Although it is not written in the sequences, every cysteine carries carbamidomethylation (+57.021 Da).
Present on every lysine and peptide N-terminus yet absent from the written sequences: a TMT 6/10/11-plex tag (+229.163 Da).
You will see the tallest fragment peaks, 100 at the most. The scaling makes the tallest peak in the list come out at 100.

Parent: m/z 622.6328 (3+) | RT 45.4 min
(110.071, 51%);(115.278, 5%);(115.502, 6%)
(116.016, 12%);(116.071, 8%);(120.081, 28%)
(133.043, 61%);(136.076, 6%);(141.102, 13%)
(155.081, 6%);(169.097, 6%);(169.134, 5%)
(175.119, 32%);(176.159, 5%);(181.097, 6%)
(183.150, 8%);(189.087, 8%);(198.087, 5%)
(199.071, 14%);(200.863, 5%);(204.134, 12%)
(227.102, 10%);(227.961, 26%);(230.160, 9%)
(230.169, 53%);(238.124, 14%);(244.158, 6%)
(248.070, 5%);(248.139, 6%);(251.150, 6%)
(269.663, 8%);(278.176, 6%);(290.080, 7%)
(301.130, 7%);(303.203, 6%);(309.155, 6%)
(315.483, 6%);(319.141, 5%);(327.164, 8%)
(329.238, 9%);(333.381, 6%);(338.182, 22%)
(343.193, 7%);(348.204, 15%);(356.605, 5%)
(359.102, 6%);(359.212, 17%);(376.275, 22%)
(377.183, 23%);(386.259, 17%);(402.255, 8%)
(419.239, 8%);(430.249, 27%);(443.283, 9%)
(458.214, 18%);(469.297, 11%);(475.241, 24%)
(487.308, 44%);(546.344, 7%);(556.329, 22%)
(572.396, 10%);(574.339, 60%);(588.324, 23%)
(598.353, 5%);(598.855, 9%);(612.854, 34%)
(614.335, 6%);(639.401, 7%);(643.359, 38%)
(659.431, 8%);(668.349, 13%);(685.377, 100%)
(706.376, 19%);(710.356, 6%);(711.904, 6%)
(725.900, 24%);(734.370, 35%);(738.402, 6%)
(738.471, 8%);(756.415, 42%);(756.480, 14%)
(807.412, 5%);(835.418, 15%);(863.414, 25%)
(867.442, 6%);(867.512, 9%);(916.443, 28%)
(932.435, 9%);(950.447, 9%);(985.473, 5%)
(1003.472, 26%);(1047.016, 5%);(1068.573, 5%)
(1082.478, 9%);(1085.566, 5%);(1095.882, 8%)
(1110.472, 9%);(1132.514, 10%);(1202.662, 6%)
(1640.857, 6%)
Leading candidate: VGTSCESCAPLHYR, near certain, 99%
Modified residues: only the fixed ones
Formula: C75[13C]4H125N22[15N]O25S2
Calculated mass: 1864.8763 Da
Mass error: +0.1 ppm
Cleavage: one end was not made by the enzyme
Stretches of unproven order: none
Assignments: H immonium (110.071), C(cam) immonium (133.043), Y immonium (136.076), int(AP-28) (141.102), int(AP) (169.097), y(1) (175.119), int(TS) (189.087), cleaved tag (230.169), y(3)^2 (238.124), int(SC) (248.070), int(LH) (251.150), int(CE) (290.080), int(HY) (301.130), b(1) (329.238), y(2) (338.182), y(5)^2 (343.193), int(PLH) (348.204), b(2) (386.259), int(APLH) (419.239), y(3)-17 (458.214), b(3)-18 (469.297), y(3) (475.241), b(3) (487.308), a(4) (546.344), b(4)-18 (556.329), b(4) (574.339), y(4) (588.324), y(5)-17 (668.349), y(5) (685.377), a(5) (706.376), b(5) (734.370), y(6) (756.415), a(6) (835.418), b(6) (863.414), y(7) (916.443), b(7)-18 (932.435), b(7) (950.447), y(8)-18 (985.473), y(8) (1003.472), a(8) (1082.478), b(8) (1110.472), y(9) (1132.514)

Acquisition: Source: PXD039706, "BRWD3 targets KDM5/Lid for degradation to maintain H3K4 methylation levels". The sample was sourced from Drosophila melanogaster. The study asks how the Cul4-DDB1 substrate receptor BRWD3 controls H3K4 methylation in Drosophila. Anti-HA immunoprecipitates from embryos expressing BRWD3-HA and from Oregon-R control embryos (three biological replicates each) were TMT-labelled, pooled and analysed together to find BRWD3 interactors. Sample conditions: material: embryos; time: 18-24 h after egg laying; extract: anti-HA immunoprecipitation; mixed conditions: BRWD3-HA IP and Oregon-R control IP, 3 replicates each. The protease here was trypsin. Peptides were fragmented with HCD and the spectra were recorded on Orbitrap Fusion.